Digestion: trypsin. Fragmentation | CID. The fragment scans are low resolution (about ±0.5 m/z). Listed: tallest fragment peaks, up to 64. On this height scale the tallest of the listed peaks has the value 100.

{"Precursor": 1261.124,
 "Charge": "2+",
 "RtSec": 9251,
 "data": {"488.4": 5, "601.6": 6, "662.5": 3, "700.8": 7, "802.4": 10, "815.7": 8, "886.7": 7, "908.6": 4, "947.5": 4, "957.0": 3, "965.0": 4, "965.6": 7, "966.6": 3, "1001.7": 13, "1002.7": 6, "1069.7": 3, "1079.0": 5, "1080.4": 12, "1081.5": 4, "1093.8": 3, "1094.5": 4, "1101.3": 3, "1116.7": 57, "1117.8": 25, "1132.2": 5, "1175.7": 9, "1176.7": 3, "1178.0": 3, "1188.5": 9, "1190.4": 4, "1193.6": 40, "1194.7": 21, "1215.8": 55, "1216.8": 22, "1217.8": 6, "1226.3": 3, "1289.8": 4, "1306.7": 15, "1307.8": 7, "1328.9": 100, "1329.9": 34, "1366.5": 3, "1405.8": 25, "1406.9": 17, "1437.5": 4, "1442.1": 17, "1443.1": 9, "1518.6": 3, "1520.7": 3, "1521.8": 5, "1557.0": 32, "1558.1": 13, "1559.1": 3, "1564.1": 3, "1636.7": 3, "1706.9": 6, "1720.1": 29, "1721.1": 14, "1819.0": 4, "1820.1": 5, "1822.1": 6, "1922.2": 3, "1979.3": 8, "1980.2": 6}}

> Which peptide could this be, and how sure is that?
ADVEQC(+57.02)VYDILVDDADVIDIIK
Conf.: very strong
Not ruled out: none

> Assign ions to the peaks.
488.4 (y4), 601.6 (y5), 700.8 (y6), 802.4 (b7), 815.7 (y7), 886.7 (y8), 947.5 (b8-18), 965.6 (b8), 966.6 (b8 isotope), 1001.7 (y9), 1002.7 (y9 isotope), 1080.4 (b9), 1081.5 (b9 isotope), 1116.7 (y10), 1117.8 (y10 isotope), 1175.7 (b10-18), 1193.6 (b10), 1194.7 (b10 isotope), 1215.8 (y11), 1216.8 (y11 isotope), 1289.8 (b11-17), 1306.7 (b11), 1307.8 (b11 isotope), 1328.9 (y12), 1329.9 (y12 isotope), 1405.8 (b12), 1406.9 (b12 isotope), 1442.1 (y13), 1443.1 (y13 isotope), 1520.7 (b13), 1557.0 (y14), 1558.1 (y14 isotope), 1706.9 (b15), 1720.1 (y15), 1721.1 (y15 isotope), 1819.0 (y16), 1820.1 (y16 isotope)

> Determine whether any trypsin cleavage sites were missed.
No.

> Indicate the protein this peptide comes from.
Sporulation initiation inhibitor protein Soj (soj, P37522), residues 54 to 75.